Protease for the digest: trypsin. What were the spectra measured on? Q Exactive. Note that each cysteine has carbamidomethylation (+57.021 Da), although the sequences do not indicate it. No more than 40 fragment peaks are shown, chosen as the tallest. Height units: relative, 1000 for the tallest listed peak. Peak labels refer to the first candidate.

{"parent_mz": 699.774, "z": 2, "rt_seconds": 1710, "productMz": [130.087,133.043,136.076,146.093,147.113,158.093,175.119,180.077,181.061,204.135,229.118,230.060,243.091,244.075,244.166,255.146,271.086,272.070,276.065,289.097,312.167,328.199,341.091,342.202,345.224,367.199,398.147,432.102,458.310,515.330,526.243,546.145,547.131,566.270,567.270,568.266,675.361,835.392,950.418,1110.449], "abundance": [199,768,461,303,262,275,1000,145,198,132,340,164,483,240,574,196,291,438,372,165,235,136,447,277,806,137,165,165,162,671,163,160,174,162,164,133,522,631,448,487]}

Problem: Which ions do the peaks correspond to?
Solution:
y1 +R: 175.119
y3 +GL: 345.224
y4 +L: 458.310
y5 +G: 515.330
y6 +C: 675.361
y7 +C: 835.392
y8 +D: 950.418
y9 +C: 1110.449
b2 +QC: 289.097
y1-NH3: 158.093
y3-NH3: 328.199
b2-H2O: 271.086
b2-NH3: 272.070
b3-NH3: 432.102
b4-H2O: 546.145
b4-NH3: 547.131
internal CD: 276.065
imm C(cam): 133.043

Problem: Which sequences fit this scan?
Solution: QCCDCCGLGLR 99%

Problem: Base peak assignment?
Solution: m/z 175.119 is due to y1, that is, the last residue (R), charge 1+.

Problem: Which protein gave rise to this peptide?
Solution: Fibulin-2 (FBLN2, F6YCN2), residues 516 to 526.